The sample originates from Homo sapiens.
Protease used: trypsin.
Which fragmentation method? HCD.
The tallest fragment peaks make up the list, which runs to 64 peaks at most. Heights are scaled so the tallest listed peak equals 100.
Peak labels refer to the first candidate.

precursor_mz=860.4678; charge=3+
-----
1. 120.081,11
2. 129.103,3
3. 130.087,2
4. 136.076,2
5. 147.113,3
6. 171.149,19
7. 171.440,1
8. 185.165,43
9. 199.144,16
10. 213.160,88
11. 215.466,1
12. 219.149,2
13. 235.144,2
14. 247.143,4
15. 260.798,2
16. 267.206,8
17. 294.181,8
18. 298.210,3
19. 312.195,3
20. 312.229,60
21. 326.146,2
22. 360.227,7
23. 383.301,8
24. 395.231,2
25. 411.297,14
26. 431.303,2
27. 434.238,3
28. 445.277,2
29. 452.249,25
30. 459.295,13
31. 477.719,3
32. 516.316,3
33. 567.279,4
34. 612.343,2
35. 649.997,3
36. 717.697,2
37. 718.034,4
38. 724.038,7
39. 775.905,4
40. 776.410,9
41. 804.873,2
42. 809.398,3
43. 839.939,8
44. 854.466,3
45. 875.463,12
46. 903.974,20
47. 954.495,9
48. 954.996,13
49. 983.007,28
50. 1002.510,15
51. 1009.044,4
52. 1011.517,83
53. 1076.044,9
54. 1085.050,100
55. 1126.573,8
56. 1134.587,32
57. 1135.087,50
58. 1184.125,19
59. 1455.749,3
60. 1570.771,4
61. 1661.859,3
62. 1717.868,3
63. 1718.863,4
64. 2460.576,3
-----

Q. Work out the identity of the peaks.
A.
147.113 y1 +K
294.181 y2 +F
395.231 y3 +T
452.249 y4 +G
567.279 y5 +D
809.398 y7 +LE
775.905 y15(2+)
839.939 y16(2+) +Q
875.463 y17(2+) +A
903.974 y18(2+) +G
954.495 y19(2+) +T
983.007 y20(2+) +G
1011.517 y21(2+) +G
1085.050 y22(2+) +F
1134.587 y23(2+) +V
1184.125 y24(2+) +V
213.160 b2 +LV
312.229 b3 +V
411.297 b4 +V
129.103 y1-18
130.087 y1-17
434.238 y4-18
1661.859 y16-17
1002.510 y21-18(2+)
1076.044 y22-18(2+)
1135.087 b24-17(2+)
185.165 a2
383.301 a4
854.466 prec-18(3+)
171.149 int(VV-28)
199.144 int(VV)
219.149 int(VF-28)
247.143 int(VF)
298.210 int(VVV)
120.081 immonium F
954.996 y19(2+) iso1

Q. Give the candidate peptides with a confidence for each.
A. LVVVFGGTGAQGGSVARTLLEDGTFK (secure)

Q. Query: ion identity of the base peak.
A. The ion y22(2+) gives the peak at m/z 1085.050; it corresponds to the last 22 residues (FGGTGAQGGSVARTLLEDGTFK), charge 2+.

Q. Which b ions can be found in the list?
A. b2, b3 and b4.

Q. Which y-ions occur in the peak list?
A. y1, y2, y3, y4, y5, y7, y15, y16, y17, y18, y19, y20, y21, y22, y23 and y24.